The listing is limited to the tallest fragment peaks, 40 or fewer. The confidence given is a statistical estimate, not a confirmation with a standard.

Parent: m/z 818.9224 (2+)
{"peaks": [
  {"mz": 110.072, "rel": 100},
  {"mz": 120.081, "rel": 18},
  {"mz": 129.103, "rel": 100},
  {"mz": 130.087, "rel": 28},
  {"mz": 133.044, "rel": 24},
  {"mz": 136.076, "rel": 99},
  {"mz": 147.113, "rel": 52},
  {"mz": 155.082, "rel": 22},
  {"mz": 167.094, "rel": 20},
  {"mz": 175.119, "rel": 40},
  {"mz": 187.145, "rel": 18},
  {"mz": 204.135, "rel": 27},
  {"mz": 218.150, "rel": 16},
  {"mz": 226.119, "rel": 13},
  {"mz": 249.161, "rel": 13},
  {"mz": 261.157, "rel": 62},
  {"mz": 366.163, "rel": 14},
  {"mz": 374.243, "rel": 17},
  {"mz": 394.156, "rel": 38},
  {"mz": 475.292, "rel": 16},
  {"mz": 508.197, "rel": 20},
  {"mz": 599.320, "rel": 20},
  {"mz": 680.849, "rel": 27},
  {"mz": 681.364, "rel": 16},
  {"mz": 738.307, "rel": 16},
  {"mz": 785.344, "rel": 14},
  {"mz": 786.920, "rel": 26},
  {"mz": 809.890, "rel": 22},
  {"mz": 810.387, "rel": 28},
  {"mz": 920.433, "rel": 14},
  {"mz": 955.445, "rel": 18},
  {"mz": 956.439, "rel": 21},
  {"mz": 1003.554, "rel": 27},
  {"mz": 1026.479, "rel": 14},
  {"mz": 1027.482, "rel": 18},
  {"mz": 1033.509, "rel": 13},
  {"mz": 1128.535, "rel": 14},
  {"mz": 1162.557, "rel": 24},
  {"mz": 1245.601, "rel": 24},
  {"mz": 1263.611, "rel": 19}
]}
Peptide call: YLYH(+57.02)GQTLETLGGK, 75%; another sequence or form, 25%
Neutral mass: 1635.830 Da
What each peak is: 147.113 = y1 +K; 204.135 = y2 +G; 261.157 = y3 +G; 374.243 = y4 +L; 475.292 = y5 +T; 1003.554 = y10; 599.320 = y11++ +H(+57.02); 680.849 = y12++ +Y; 920.433 = b7; 1033.509 = b8 +L; 1162.557 = b9 +E; 1263.611 = b10 +T; 129.103 = y1-H2O; 130.087 = y1-NH3; 1245.601 = b10-H2O; 249.161 = a2; 110.072 = imm(H); 136.076 = imm(Y)

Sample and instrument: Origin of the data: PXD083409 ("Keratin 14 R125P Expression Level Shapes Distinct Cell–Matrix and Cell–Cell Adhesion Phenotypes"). The sample material stems from Homo sapiens. Sample details: material: integrin adhesion complexes from keratinocytes; time: 72 h culture; extract: DTBP-crosslinked integrin adhesion complex isolation, in-gel trypsin digestion. Enzymatic digestion was performed using trypsin. These spectra were measured on Q Exactive HF.